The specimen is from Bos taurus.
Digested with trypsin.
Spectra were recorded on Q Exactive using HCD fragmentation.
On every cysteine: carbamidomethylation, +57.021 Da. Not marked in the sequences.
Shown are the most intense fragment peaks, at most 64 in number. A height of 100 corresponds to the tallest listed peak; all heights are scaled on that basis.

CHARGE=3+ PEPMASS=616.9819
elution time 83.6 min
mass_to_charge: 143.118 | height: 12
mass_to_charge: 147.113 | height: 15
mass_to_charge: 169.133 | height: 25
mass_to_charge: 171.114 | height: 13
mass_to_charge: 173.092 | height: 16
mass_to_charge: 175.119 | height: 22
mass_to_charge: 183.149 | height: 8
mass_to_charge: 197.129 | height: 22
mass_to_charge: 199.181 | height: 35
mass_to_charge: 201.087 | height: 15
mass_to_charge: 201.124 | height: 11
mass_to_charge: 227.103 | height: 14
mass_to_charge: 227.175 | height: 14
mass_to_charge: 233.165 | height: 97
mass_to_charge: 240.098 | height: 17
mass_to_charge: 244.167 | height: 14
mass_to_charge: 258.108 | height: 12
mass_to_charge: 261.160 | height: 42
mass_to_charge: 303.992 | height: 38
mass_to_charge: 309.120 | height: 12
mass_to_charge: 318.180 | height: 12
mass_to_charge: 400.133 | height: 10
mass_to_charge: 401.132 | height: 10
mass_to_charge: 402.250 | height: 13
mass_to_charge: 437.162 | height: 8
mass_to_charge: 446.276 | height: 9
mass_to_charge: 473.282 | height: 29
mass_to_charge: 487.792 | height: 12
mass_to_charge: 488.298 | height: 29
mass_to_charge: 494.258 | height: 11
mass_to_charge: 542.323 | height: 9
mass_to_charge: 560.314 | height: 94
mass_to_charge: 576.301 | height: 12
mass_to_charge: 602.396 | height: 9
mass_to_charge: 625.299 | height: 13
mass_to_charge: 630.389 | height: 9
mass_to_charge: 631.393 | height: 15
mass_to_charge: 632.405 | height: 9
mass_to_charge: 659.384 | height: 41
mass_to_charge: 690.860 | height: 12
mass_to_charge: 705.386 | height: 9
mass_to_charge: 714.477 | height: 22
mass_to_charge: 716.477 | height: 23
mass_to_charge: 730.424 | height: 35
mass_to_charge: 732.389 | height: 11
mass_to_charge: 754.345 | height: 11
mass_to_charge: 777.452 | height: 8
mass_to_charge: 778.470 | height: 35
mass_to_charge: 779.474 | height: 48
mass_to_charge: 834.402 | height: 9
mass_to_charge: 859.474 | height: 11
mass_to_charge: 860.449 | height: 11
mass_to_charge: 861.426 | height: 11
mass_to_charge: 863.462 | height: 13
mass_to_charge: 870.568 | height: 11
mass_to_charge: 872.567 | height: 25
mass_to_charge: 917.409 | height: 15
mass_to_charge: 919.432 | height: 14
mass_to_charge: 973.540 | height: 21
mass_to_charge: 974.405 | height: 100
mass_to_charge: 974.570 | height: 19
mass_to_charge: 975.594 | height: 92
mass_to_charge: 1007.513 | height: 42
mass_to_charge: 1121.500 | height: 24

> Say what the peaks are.
175.119 = y1, 233.165 = a2, 261.160 = b2, 402.250 = y3, 473.282 = y4, 560.314 = y5, 576.301 = b5, 659.384 = y6, 730.424 = y7, 859.474 = y8, 919.432 = b8

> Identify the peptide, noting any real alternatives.
1) IFSEVVEDAEAVSAVQR, near certain

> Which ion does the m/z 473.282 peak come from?
m/z 473.282 is assigned as y4, that is, the last 4 residues (AVQR), charge 1+.

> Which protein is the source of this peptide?
L-serine deaminase (SDSL, A5PKH5), residues 247 to 263.